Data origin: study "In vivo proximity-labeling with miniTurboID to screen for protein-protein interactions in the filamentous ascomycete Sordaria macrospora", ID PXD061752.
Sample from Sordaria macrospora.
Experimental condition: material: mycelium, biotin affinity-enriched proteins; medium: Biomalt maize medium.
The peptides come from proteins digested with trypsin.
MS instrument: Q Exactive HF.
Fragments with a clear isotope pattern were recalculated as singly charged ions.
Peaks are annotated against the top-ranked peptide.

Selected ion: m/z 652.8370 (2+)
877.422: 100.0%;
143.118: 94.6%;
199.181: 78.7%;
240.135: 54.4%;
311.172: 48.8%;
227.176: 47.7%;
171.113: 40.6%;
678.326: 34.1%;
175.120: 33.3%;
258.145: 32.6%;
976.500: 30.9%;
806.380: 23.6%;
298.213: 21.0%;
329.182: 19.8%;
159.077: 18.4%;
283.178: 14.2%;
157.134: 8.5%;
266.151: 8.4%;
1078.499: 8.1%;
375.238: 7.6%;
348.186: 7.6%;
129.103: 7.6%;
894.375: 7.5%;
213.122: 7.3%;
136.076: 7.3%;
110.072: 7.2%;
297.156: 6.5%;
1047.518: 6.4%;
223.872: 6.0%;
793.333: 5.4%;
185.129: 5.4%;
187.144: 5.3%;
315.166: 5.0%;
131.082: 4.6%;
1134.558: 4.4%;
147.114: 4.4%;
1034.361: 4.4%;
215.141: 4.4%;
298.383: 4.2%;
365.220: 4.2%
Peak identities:
y1 175.120
y3 375.238
y5 678.326
y6 806.380
y7 877.422
y9 1047.518
y10 1134.558
b2 171.113
b3 258.145
b4 329.182
b3-H2O 240.135
b4-H2O 311.172
a2 143.118
internal SA-CO 131.082
internal SA 159.077
First choice: GLSAVAQC(+71.04)ESLR, 75%
Observed mass: 1303.659 Da